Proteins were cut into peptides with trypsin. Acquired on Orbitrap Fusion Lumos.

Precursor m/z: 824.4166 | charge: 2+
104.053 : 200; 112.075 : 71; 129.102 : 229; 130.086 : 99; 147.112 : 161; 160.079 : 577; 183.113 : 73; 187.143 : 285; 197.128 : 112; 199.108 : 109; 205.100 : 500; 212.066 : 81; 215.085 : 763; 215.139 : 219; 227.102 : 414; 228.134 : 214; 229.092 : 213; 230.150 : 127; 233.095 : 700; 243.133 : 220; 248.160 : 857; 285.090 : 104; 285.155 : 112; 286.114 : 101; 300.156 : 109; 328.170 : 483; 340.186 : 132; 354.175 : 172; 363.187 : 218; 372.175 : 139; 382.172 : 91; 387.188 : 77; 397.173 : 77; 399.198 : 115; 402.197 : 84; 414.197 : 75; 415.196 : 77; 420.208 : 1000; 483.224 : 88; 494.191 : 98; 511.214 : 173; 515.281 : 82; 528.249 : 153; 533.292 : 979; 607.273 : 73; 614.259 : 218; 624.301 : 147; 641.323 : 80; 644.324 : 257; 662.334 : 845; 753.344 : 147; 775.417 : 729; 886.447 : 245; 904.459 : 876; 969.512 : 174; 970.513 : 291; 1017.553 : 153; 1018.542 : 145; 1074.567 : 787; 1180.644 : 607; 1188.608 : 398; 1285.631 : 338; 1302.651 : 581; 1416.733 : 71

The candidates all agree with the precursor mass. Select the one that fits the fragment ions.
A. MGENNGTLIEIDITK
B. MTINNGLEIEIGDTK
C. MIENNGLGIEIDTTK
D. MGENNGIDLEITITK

(B)
Looking at matched b and y ions, we get 2 for A, 14 for B, 2 for C and 2 for D.

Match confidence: 0.99
Peak assignments: y1 at 147.112, y2 at 248.160, y3 at 363.187, y4 at 420.208, y5 at 533.292, y6 at 662.334, y7 at 775.417, y8 at 904.459, y9 at 1017.553, y10 at 1074.567, y11 at 1188.608, y12 at 1302.651, b2 at 233.095, b12 at 1285.631, y1-H2O at 129.102, y1-NH3 at 130.086, y2-H2O at 230.150, y4-H2O at 402.197, y5-H2O at 515.281, y6-H2O at 644.324, y8-H2O at 886.447, b2-H2O at 215.085, b3-H2O at 328.170, b6-NH3 at 614.259, a2 at 205.100, internal-TI-CO at 187.143, internal-TI-H2O at 197.128, internal-TI at 215.139, internal-IN at 228.134, internal-NN at 229.092, internal-LE at 243.133, internal-NGL at 285.155, internal-NNG at 286.114, internal-GLE at 300.156, internal-EIE at 372.175, internal-IGDT at 387.188, internal-INNG at 399.198, internal-NGLE at 414.197, immonium M at 104.053